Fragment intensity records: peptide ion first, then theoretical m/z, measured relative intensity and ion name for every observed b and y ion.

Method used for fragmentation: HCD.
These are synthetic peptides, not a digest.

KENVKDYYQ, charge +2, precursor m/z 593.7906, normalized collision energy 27
```
m/z:147.08 | I:100 | id:y1
m/z:258.14 | I:6 | id:b2
m/z:310.14 | I:32 | id:y2
m/z:372.19 | I:4 | id:b3
m/z:439.22 | I:5 | id:b7²⁺
m/z:471.26 | I:13 | id:b4
m/z:473.20 | I:4 | id:y3
m/z:520.76 | I:17 | id:b8²⁺
m/z:588.23 | I:2 | id:y4
m/z:599.35 | I:10 | id:b5
m/z:714.38 | I:6 | id:b6
m/z:716.33 | I:10 | id:y5
m/z:815.39 | I:3 | id:y6
m/z:877.44 | I:9 | id:b7
m/z:929.44 | I:10 | id:y7
m/z:1040.50 | I:28 | id:b8
m/z:1058.48 | I:12 | id:y8
```

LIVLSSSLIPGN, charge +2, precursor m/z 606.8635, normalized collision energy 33
```
m/z:133.06 | I:8 | id:y1
m/z:190.08 | I:9 | id:y2
m/z:227.18 | I:9 | id:b2
m/z:287.14 | I:100 | id:y3
m/z:326.24 | I:9 | id:b3
m/z:400.22 | I:2 | id:y4
m/z:439.33 | I:4 | id:b4
m/z:526.36 | I:5 | id:b5
m/z:613.39 | I:2 | id:b6
m/z:700.42 | I:5 | id:b7
m/z:813.51 | I:3 | id:b8
```

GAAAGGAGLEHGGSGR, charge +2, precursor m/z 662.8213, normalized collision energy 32
```
m/z:129.07 | I:12 | id:b2
m/z:175.12 | I:5 | id:y1
m/z:200.10 | I:64 | id:b3
m/z:232.14 | I:4 | id:y2
m/z:271.14 | I:14 | id:b4
m/z:319.17 | I:3 | id:y3
m/z:328.16 | I:7 | id:b5
m/z:376.19 | I:8 | id:y4
m/z:385.18 | I:12 | id:b6
m/z:406.70 | I:3 | id:y8²⁺
m/z:433.22 | I:40 | id:y5
m/z:435.21 | I:15 | id:y9²⁺
m/z:456.22 | I:7 | id:b7
m/z:470.73 | I:15 | id:y10²⁺
m/z:499.24 | I:32 | id:y11²⁺
m/z:513.24 | I:3 | id:b8
m/z:527.75 | I:57 | id:y12²⁺
m/z:563.27 | I:71 | id:y13²⁺
m/z:570.27 | I:50 | id:y6
m/z:598.79 | I:55 | id:y14²⁺
m/z:626.33 | I:4 | id:b9
m/z:634.31 | I:8 | id:y15²⁺
m/z:699.32 | I:41 | id:y7
m/z:755.37 | I:3 | id:b10
m/z:812.40 | I:17 | id:y8
m/z:869.42 | I:71 | id:y9
m/z:892.43 | I:11 | id:b11
m/z:940.46 | I:25 | id:y10
m/z:949.45 | I:3 | id:b12
m/z:997.48 | I:40 | id:y11
m/z:1054.50 | I:100 | id:y12
m/z:1093.50 | I:1 | id:b14
m/z:1125.54 | I:25 | id:y13
m/z:1150.52 | I:2 | id:b15
m/z:1196.58 | I:5 | id:y14
```

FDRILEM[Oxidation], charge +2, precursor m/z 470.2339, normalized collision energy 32
```
m/z:166.05 | I:100 | id:y1
m/z:263.10 | I:4 | id:b2
m/z:295.10 | I:10 | id:y2
m/z:419.20 | I:53 | id:b3
m/z:532.29 | I:31 | id:b4
m/z:645.37 | I:56 | id:b5
m/z:677.37 | I:9 | id:y5
m/z:774.41 | I:83 | id:b6
m/z:792.39 | I:18 | id:y6
```

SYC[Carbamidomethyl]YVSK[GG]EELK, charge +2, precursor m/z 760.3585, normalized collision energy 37
```
m/z:147.11 | I:16 | id:y1
m/z:251.10 | I:37 | id:b2
m/z:260.20 | I:17 | id:y2
m/z:389.24 | I:12 | id:y3
m/z:411.13 | I:42 | id:b3
m/z:518.28 | I:31 | id:y4
m/z:760.42 | I:42 | id:y5
m/z:847.45 | I:100 | id:y6
m/z:946.52 | I:52 | id:y7
m/z:1109.58 | I:38 | id:y8
m/z:1269.61 | I:12 | id:y9
```

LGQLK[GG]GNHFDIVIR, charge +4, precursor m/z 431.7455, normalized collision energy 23
```
m/z:171.11 | I:10 | id:b2
m/z:175.12 | I:5 | id:y1
m/z:194.14 | I:5 | id:y3²⁺
m/z:288.20 | I:42 | id:y2
m/z:299.17 | I:30 | id:b3
m/z:327.70 | I:4 | id:b5²⁺
m/z:381.73 | I:3 | id:y6²⁺
m/z:387.27 | I:34 | id:y3
m/z:408.88 | I:5 | id:b10³⁺
m/z:412.26 | I:10 | id:b4
m/z:413.23 | I:4 | id:b7²⁺
m/z:438.24 | I:38 | id:y10³⁺
m/z:450.26 | I:8 | id:y7²⁺
m/z:475.94 | I:21 | id:y11³⁺
m/z:481.76 | I:3 | id:b8²⁺
m/z:500.36 | I:10 | id:y4
m/z:507.28 | I:9 | id:y8²⁺
m/z:518.62 | I:28 | id:y12³⁺
m/z:535.79 | I:86 | id:y9²⁺
m/z:537.63 | I:100 | id:y13³⁺
m/z:612.81 | I:33 | id:b10²⁺
m/z:615.38 | I:20 | id:y5
m/z:656.86 | I:20 | id:y10²⁺
m/z:669.35 | I:21 | id:b11²⁺
m/z:713.40 | I:17 | id:y11²⁺
m/z:762.45 | I:10 | id:y6
m/z:777.43 | I:1 | id:y12²⁺
```

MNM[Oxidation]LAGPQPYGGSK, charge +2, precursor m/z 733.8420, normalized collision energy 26
```
m/z:147.11 | I:2 | id:y1
m/z:234.14 | I:1 | id:y2
m/z:246.09 | I:15 | id:b2
m/z:291.17 | I:4 | id:y3
m/z:348.19 | I:11 | id:y4
m/z:393.13 | I:33 | id:b3
m/z:506.21 | I:14 | id:b4
m/z:511.25 | I:2 | id:y5
m/z:577.25 | I:17 | id:b5
m/z:608.30 | I:44 | id:y6
m/z:611.30 | I:12 | id:y12²⁺
m/z:634.27 | I:5 | id:b6
m/z:668.32 | I:6 | id:y13²⁺
m/z:736.36 | I:2 | id:y7
m/z:833.42 | I:33 | id:y8
m/z:859.38 | I:6 | id:b8
m/z:890.44 | I:100 | id:y9
m/z:961.47 | I:65 | id:y10
m/z:1074.56 | I:27 | id:y11
m/z:1119.50 | I:2 | id:b10
m/z:1221.59 | I:7 | id:y12
```

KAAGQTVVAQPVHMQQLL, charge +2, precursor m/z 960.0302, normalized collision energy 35
```
m/z:132.10 | I:18 | id:y1
m/z:200.14 | I:24 | id:b2
m/z:245.19 | I:18 | id:y2
m/z:271.18 | I:39 | id:b3
m/z:328.20 | I:24 | id:b4
m/z:373.24 | I:8 | id:y3
m/z:413.74 | I:8 | id:b9²⁺
m/z:456.26 | I:46 | id:b5
m/z:477.77 | I:14 | id:b10²⁺
m/z:526.30 | I:14 | id:b11²⁺
m/z:557.30 | I:44 | id:b6
m/z:575.83 | I:5 | id:b12²⁺
m/z:632.34 | I:28 | id:y5
m/z:644.36 | I:85 | id:b13²⁺
m/z:656.37 | I:73 | id:b7
m/z:709.88 | I:32 | id:b14²⁺
m/z:755.44 | I:70 | id:b8
m/z:769.40 | I:82 | id:y6
m/z:773.91 | I:46 | id:b15²⁺
m/z:826.48 | I:46 | id:b9
m/z:837.94 | I:37 | id:b16²⁺
m/z:894.48 | I:11 | id:b17²⁺
m/z:954.54 | I:100 | id:b10
m/z:965.52 | I:75 | id:y8
m/z:1051.59 | I:9 | id:b11
m/z:1150.66 | I:63 | id:b12
m/z:1164.62 | I:22 | id:y10
m/z:1263.69 | I:15 | id:y11
m/z:1287.72 | I:14 | id:b13
m/z:1362.76 | I:8 | id:y12
```

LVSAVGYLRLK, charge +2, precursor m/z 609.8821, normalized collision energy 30
```
m/z:147.11 | I:4 | id:y1
m/z:213.16 | I:37 | id:b2
m/z:260.20 | I:3 | id:y2
m/z:300.19 | I:12 | id:b3
m/z:371.23 | I:19 | id:b4
m/z:375.24 | I:2 | id:y6²⁺
m/z:416.30 | I:5 | id:y3
m/z:424.77 | I:10 | id:y7²⁺
m/z:460.29 | I:7 | id:y8²⁺
m/z:470.30 | I:6 | id:b5
m/z:503.81 | I:57 | id:y9²⁺
m/z:529.38 | I:8 | id:y4
m/z:553.34 | I:14 | id:y10²⁺
m/z:692.45 | I:12 | id:y5
m/z:749.47 | I:89 | id:y6
m/z:848.54 | I:37 | id:y7
m/z:919.57 | I:16 | id:y8
m/z:959.57 | I:3 | id:b9
m/z:1006.60 | I:100 | id:y9
m/z:1072.65 | I:2 | id:b10
m/z:1105.67 | I:4 | id:y10
```

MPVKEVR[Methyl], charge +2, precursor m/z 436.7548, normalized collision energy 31
```
m/z:189.13 | I:8 | id:y1
m/z:229.10 | I:6 | id:b2
m/z:273.17 | I:5 | id:y4²⁺
m/z:288.20 | I:21 | id:y2
m/z:322.71 | I:6 | id:y5²⁺
m/z:328.17 | I:11 | id:b3
m/z:371.23 | I:100 | id:y6²⁺
m/z:417.25 | I:18 | id:y3
m/z:545.34 | I:58 | id:y4
m/z:585.31 | I:1 | id:b5
m/z:644.41 | I:41 | id:y5
m/z:741.46 | I:49 | id:y6
```

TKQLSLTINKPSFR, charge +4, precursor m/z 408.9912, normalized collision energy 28
```
m/z:175.12 | I:6 | id:y1
m/z:230.15 | I:9 | id:b2
m/z:253.64 | I:6 | id:y4²⁺
m/z:279.67 | I:8 | id:b5²⁺
m/z:287.84 | I:1 | id:y7³⁺
m/z:317.69 | I:6 | id:y5²⁺
m/z:321.52 | I:3 | id:y8³⁺
m/z:358.21 | I:11 | id:b3
m/z:359.21 | I:3 | id:y9³⁺
m/z:374.71 | I:36 | id:y6²⁺
m/z:386.73 | I:1 | id:b7²⁺
m/z:409.22 | I:21 | id:y3
m/z:431.25 | I:35 | id:y7²⁺
m/z:471.29 | I:9 | id:b4
m/z:481.77 | I:93 | id:y8²⁺
m/z:506.27 | I:100 | id:y4
m/z:511.30 | I:2 | id:y13³⁺
m/z:538.32 | I:25 | id:y9²⁺
m/z:558.32 | I:21 | id:b5
m/z:581.83 | I:8 | id:y10²⁺
m/z:634.37 | I:16 | id:y5
m/z:671.41 | I:4 | id:b6
m/z:748.41 | I:37 | id:y6
m/z:861.49 | I:5 | id:y7
m/z:962.54 | I:1 | id:y8
```

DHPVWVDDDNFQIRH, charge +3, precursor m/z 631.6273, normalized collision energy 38
```
m/z:156.08 | I:20 | id:y1
m/z:213.13 | I:2 | id:y3²⁺
m/z:253.09 | I:100 | id:b2
m/z:312.18 | I:13 | id:y2
m/z:318.15 | I:2 | id:b5²⁺
m/z:350.15 | I:9 | id:b3
m/z:350.70 | I:3 | id:y5²⁺
m/z:425.26 | I:17 | id:y3
m/z:449.21 | I:18 | id:b4
m/z:553.32 | I:18 | id:y4
m/z:635.29 | I:12 | id:b5
m/z:700.39 | I:11 | id:y5
m/z:722.83 | I:1 | id:y11²⁺
m/z:734.36 | I:5 | id:b6
m/z:814.43 | I:11 | id:y6
m/z:849.39 | I:2 | id:b7
m/z:929.46 | I:7 | id:y7
m/z:964.42 | I:1 | id:b8
m/z:1044.49 | I:7 | id:y8
m/z:1079.44 | I:2 | id:b9
m/z:1159.51 | I:14 | id:y9
m/z:1193.49 | I:1 | id:b10
m/z:1258.58 | I:8 | id:y10
m/z:1444.66 | I:5 | id:y11
```

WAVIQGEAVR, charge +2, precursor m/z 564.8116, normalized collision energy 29
```
m/z:175.12 | I:6 | id:y1
m/z:258.12 | I:89 | id:b2
m/z:274.19 | I:2 | id:y2
m/z:330.18 | I:4 | id:y6²⁺
m/z:345.22 | I:5 | id:y3
m/z:357.19 | I:46 | id:b3
m/z:386.72 | I:4 | id:y7²⁺
m/z:436.25 | I:3 | id:y8²⁺
m/z:470.28 | I:5 | id:b4
m/z:474.27 | I:3 | id:y4
m/z:531.29 | I:48 | id:y5
m/z:598.33 | I:3 | id:b5
m/z:659.35 | I:74 | id:y6
m/z:772.43 | I:100 | id:y7
m/z:871.50 | I:88 | id:y8
m/z:942.54 | I:38 | id:y9
```

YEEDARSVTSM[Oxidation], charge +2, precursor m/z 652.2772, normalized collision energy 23
```
m/z:166.05 | I:52 | id:y1
m/z:253.09 | I:70 | id:y2
m/z:293.11 | I:81 | id:b2
m/z:354.13 | I:46 | id:y3
m/z:422.16 | I:14 | id:b3
m/z:453.20 | I:3 | id:y4
m/z:475.71 | I:2 | id:b8²⁺
m/z:506.22 | I:8 | id:y9²⁺
m/z:526.24 | I:4 | id:b9²⁺
m/z:537.18 | I:8 | id:b4
m/z:540.23 | I:6 | id:y5
m/z:569.75 | I:4 | id:b10²⁺
m/z:570.75 | I:7 | id:y10²⁺
m/z:608.22 | I:3 | id:b5
m/z:696.33 | I:14 | id:y6
m/z:764.32 | I:8 | id:b6
m/z:767.37 | I:18 | id:y7
m/z:851.35 | I:5 | id:b7
m/z:882.40 | I:30 | id:y8
m/z:950.42 | I:54 | id:b8
m/z:1011.44 | I:100 | id:y9
m/z:1051.47 | I:56 | id:b9
m/z:1138.50 | I:36 | id:b10
m/z:1140.48 | I:14 | id:y10
```